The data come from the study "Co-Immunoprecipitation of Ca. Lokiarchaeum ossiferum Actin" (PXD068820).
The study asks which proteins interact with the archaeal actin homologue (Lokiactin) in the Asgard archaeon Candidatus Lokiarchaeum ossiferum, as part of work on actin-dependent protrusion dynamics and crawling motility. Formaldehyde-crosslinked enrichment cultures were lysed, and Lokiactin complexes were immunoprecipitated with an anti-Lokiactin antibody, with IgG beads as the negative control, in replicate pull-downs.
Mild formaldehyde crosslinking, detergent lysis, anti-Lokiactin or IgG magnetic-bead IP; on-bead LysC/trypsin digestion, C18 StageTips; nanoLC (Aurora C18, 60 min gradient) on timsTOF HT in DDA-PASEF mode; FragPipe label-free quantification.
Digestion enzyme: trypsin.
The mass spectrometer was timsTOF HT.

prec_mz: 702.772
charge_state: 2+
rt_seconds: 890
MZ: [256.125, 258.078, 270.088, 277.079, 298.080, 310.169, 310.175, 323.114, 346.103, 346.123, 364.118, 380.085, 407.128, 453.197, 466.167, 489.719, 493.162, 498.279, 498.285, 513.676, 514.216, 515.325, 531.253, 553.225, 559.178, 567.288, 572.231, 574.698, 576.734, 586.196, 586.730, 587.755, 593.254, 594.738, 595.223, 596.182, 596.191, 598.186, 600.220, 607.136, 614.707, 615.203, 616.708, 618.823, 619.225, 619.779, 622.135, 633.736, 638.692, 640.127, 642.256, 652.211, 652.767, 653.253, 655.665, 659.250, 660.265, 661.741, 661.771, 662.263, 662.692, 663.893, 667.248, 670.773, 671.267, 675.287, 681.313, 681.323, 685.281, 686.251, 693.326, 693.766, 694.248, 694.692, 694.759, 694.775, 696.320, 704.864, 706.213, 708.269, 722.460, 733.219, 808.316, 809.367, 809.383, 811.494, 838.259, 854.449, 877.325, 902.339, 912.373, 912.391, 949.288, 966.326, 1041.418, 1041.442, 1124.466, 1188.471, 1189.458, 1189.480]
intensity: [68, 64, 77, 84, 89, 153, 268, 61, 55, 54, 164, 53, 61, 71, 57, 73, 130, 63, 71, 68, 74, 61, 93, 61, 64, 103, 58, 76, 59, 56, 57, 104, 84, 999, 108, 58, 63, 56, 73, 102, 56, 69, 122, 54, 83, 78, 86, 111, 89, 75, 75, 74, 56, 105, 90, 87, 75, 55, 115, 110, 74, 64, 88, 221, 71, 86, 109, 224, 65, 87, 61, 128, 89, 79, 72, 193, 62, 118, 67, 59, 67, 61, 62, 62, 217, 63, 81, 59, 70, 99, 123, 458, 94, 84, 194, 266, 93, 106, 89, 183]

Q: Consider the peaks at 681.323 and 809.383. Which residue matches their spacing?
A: The spacing comes out at 128.060. That corresponds to glutamine (Q), residue mass 128.059.

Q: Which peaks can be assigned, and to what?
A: y2 at 310.175; y5 at 681.323; y6 at 809.383; y7 at 912.391; y8 at 1041.442; y9 at 1188.471; y9++ at 594.738; y10++ at 659.250; b3 at 364.118; b4 at 493.162; b8 at 966.326; y9-CH4SO at 1124.466; b3-H2O at 346.103; b6-H2O at 706.213; b8-CH4SO at 902.339; precursor-CH4SO++ at 670.773; precursor-H2O++ at 693.766

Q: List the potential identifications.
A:
- SEM[+15.9949]ECQNQEYK - near certain, 99%

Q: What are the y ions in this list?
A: y2, y5, y6, y7, y8, y9 and y10.

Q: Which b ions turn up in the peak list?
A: b3, b4 and b8.

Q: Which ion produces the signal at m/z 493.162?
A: Peak m/z 493.162 -> b4: the first 4 residues (SEME), charge 1+.

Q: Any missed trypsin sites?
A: None.